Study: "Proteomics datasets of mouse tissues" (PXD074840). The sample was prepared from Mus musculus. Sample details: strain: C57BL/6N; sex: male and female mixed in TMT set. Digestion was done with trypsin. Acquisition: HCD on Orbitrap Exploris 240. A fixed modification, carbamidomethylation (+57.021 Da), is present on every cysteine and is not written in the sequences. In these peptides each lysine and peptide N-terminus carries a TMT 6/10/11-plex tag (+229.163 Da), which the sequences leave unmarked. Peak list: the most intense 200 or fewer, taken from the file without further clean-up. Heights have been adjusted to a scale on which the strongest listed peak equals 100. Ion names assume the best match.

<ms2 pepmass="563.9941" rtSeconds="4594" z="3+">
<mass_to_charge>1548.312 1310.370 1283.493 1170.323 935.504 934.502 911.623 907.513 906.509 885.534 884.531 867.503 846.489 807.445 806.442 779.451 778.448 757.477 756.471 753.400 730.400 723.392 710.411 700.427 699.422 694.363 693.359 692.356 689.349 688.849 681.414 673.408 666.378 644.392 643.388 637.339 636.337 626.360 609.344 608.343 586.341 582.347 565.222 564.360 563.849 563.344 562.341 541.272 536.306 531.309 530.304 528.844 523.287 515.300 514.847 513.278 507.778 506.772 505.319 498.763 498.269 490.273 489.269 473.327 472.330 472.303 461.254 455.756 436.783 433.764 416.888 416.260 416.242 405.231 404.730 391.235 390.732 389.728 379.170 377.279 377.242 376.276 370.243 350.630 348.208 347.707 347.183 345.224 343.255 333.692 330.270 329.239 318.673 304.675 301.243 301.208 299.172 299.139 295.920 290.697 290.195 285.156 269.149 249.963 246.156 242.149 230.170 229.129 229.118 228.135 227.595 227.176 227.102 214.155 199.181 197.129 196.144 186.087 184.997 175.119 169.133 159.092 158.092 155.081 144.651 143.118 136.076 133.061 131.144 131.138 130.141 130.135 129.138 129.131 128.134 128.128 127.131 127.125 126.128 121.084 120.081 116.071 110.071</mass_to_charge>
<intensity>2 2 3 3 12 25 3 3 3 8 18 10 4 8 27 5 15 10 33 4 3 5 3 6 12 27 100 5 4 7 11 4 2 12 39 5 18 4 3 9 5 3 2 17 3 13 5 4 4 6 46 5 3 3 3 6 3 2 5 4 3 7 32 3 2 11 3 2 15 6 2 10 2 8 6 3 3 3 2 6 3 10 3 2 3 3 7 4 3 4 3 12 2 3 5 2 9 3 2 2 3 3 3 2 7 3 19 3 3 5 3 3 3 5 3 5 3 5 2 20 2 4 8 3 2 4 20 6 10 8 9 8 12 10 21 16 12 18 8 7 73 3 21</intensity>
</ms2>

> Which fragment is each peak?
y1 (175.119), y2 (246.156), y3 (345.224), y4 (416.260), y5 (530.304), y6 (643.388), y7 (756.471), y8 (884.531), b1 (329.239), b2 (489.269), b3 (636.337), b4 (693.359), b5 (806.442), b6 (934.502), y1-NH3 (158.092), y2-NH3 (229.129), y5-NH3 (513.278), y6-NH3 (626.360), y8-NH3 (867.503), a1 (301.243), a3 (608.343), a5 (778.448), a6 (906.509), internal-NA (186.087), internal-LL-CO (199.181), internal-IQ-CO (214.155), internal-LL (227.176), internal-LN (228.135), internal-IQ (242.149), internal-NAV (285.156), internal-GIQ (299.172), imm F (120.081), whole tag (230.170), reporter ion (126.128), reporter ion (127.125), reporter ion (127.131), reporter ion (128.128), reporter ion (128.134), reporter ion (129.131), reporter ion (129.138), reporter ion (130.135), reporter ion (130.141), reporter ion (131.138), reporter ion (131.144), imm F isotope (121.084), b2 isotope (490.273), y5 isotope (531.309), a3 isotope (609.344), b3 isotope (637.339), y6 isotope (644.392), b4 isotope (694.363), y7 isotope (757.477), a5 isotope (779.451), b5 isotope (807.445), y8 isotope (885.534), a6 isotope (907.513), b6 isotope (935.504)

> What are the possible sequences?
VCFGIQLLNAVAR (confidence 0.99)

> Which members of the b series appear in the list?
b1, b2, b3, b4, b5 and b6.

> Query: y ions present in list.
y1, y2, y3, y4, y5, y6, y7 and y8.

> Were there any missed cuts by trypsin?
Count: 0.